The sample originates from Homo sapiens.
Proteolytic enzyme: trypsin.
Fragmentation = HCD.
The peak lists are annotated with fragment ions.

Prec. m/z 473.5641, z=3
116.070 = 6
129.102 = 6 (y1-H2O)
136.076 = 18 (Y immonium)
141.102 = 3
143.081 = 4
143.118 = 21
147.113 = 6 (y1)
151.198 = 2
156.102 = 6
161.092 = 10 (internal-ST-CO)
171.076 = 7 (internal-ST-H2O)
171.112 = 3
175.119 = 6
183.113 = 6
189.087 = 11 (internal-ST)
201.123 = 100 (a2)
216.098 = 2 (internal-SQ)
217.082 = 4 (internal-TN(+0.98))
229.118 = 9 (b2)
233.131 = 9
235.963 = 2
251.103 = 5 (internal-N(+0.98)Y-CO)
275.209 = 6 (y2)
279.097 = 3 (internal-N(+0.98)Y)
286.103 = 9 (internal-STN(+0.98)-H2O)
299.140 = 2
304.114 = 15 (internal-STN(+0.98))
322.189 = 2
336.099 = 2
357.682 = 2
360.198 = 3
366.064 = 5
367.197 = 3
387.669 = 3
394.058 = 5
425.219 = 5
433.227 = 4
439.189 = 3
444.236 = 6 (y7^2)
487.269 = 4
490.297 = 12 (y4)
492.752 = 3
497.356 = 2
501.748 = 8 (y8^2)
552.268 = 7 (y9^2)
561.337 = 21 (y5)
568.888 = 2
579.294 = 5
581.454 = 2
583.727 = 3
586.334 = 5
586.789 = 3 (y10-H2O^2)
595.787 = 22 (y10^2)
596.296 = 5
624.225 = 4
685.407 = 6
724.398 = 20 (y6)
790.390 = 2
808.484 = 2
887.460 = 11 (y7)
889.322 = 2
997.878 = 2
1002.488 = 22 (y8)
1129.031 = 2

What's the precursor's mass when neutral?
1417.670 Da. Working: subtract the proton mass 1.00728 from the m/z, then multiply by 3.

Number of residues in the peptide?
12 amino acid residues.

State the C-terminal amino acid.
Lysine [K].

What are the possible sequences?
1) DISTN(+0.98)YYASQKK [very high]

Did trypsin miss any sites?
Total missed: 1 (after K11).